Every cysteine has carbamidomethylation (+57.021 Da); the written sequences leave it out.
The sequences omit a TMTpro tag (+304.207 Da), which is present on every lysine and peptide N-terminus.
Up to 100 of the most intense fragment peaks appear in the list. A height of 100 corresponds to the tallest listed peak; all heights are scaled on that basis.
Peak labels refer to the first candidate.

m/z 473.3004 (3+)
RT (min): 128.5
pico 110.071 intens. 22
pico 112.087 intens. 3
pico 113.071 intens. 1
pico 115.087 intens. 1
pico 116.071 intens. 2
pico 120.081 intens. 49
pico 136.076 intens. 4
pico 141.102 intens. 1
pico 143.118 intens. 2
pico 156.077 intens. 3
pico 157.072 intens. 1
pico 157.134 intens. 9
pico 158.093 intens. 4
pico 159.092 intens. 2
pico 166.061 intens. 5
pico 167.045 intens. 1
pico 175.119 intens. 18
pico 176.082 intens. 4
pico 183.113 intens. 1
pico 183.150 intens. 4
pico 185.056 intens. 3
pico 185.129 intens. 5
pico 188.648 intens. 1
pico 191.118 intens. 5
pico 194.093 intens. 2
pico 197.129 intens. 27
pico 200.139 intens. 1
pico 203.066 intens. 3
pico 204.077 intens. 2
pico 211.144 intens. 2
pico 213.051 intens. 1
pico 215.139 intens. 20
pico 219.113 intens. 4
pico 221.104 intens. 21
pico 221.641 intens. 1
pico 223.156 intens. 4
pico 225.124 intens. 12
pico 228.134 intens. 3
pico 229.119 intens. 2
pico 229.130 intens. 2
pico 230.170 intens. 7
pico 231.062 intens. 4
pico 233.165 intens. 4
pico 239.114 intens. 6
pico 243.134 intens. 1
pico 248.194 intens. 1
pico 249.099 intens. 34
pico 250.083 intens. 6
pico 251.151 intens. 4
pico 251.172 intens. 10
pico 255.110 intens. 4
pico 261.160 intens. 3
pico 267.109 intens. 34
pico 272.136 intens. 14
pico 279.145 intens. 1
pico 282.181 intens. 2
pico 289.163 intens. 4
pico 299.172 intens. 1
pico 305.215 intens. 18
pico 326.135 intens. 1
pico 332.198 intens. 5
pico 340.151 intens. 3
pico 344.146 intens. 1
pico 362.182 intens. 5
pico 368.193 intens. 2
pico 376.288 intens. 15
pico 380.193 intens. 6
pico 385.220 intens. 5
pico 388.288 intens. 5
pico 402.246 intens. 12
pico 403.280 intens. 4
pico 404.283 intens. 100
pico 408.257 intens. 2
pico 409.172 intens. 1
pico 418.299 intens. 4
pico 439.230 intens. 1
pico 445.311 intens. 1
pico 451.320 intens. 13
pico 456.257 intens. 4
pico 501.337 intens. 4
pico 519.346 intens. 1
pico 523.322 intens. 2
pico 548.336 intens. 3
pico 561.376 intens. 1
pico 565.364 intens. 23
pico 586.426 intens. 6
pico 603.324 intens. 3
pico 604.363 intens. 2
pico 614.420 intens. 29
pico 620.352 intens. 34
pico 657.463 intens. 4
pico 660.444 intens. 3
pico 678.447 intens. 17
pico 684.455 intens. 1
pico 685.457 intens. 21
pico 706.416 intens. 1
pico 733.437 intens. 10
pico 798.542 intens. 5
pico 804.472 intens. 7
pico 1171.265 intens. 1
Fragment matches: 112.09 (imm(R-NH3)), 120.08 (imm(F)), 157.13 (internal LA-CO), 158.09 (y1-NH3+), 175.12 (y1+), 183.15 (internal PL-CO), 185.13 (internal LA), 191.12 (internal FA-CO), 200.14 (internal LN-CO), 211.14 (internal PL), 219.11 (internal FA), 228.13 (internal LN), 233.17 (internal LF-CO), 261.16 (internal LF), 272.14 (y2-NH3+), 282.18 (internal PLA), 289.16 (y2+), 299.17 (internal ALN), 305.22 (tag ion), 332.20 (internal ALF), 376.29 (a1+), 385.22 (y3-NH3+), 402.25 (y3+), 404.28 (b1+), 456.26 (y4-NH3+), 501.34 (b2+), 586.43 (a3+), 603.32 (y5-NH3+), 614.42 (b3+), 620.35 (y5+), 657.46 (a4+), 685.46 (b4+), 733.44 (y6+), 798.54 (b5+), 804.47 (y7+)
Candidate: VPLALFALNR
Assignment confidence: high, 99%
Modified residues: only the fixed ones
Elemental formula: C61[13C]7H113N15[15N]2O15
Matched intensity: 53%
Bonds covered: 8 of 9
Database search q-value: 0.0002
Protein match: Xaa-Pro dipeptidase (PEPD, P12955)
Position in protein: 18-27
Neutral mass: 1416.879 Da

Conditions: Biological source: Homo sapiens. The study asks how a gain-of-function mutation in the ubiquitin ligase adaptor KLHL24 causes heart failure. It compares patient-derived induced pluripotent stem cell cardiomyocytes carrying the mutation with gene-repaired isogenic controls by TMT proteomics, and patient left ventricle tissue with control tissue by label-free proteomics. enzyme=trypsin. Acquisition details: instrument Orbitrap Exploris 480, fragmentation HCD.